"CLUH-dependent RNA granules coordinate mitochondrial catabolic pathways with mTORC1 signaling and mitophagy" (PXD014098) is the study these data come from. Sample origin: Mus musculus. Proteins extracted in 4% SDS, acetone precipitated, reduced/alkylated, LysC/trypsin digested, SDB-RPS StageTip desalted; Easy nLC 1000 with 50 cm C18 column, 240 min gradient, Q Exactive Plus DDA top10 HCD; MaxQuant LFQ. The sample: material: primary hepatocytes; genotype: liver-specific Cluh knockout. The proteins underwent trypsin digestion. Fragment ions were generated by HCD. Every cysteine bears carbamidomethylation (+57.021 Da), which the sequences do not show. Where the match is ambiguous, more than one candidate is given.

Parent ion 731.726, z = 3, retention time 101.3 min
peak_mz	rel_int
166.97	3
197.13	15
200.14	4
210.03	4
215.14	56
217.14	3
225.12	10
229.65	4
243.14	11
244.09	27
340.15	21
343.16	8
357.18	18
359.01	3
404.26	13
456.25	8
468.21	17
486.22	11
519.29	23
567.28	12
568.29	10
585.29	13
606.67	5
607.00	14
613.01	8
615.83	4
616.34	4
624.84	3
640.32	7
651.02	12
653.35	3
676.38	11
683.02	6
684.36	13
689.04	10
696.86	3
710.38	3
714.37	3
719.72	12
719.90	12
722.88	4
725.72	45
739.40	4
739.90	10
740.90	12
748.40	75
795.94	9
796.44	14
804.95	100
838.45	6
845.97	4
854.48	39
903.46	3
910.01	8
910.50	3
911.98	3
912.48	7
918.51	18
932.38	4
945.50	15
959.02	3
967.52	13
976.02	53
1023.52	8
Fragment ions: 804.95 [y14 2+]; 748.40 [y13 2+]; 215.14 [a2]; 976.02 [y17 2+]; 725.72 [parent-H2O 3+]; 854.48 [y15 2+]; 244.09 [int DQ]; 519.29 [y4]; 340.15 [b3-H2O]; 918.51 [y16 2+]; 357.18 [int IDQ]; 468.21 [b4-H2O]; 945.50 [y8]; 796.44 [y14-NH3 2+]; 404.26 [y3]; 585.29 [b5]; 967.52 [y17-NH3 2+]; 567.28 [b5-H2O]; 719.90 [y12 2+]; 651.02 [y17 3+]; 486.22 [b4]; 676.38 [y11 2+]; 243.14 [b2]; 568.29 [b10 2+]; 739.90 [y13-NH3 2+]; 225.12 [b2-H2O]; 795.94 [y14-H2O 2+]; 343.16 [int DQV]; 456.25 [int IDQV]; 616.34 [b11-H2O 2+ isotope]; 739.40 [y13-H2O 2+]; 845.97 [y15-NH3 2+]; 615.83 [b11-H2O 2+]; 624.84 [b11 2+]
Candidate peptides:
  EIDQVIGSHRLPTLDDRTK (0.99)
Bonds covered: 11 of 18
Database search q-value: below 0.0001